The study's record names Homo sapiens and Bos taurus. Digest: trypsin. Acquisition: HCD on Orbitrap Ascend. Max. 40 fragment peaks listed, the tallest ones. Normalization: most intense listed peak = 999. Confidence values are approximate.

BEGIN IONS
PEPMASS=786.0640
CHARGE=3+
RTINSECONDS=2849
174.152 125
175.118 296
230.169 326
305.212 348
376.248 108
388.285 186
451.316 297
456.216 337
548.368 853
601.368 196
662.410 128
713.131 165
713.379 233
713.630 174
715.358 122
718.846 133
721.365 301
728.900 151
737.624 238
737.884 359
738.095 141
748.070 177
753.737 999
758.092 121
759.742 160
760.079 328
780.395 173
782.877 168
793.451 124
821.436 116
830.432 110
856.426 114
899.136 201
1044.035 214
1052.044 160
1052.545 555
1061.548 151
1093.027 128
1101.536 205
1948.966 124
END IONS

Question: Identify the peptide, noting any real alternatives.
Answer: (+304.21)-ARS(+79.97)PDLGPQEQMNPK(+304.21)
Chance of being right: 99%

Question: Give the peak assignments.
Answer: 305.212 (cleaved tag) | 376.248 (b1) | 451.316 (y1) | 456.216 (b5^2+) | 548.368 (y2) | 601.368 (b3-H3PO4) | 662.410 (y3) | 780.395 (precursor-NH3^3+) | 793.451 (y4)

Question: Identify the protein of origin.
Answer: Zinc finger and SCAN domain-containing protein 29 (ZSCAN29, Q8IWY8, Homo sapiens), residues 151 to 165 (other genes whose proteins hold it: 1).

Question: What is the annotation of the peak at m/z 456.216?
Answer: It is b5^2+ at m/z 456.216: the first 5 residues (ARSPD), charge 2+.

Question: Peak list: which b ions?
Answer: b1 and b5.

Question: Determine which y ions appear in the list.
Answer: y1, y2, y3 and y4.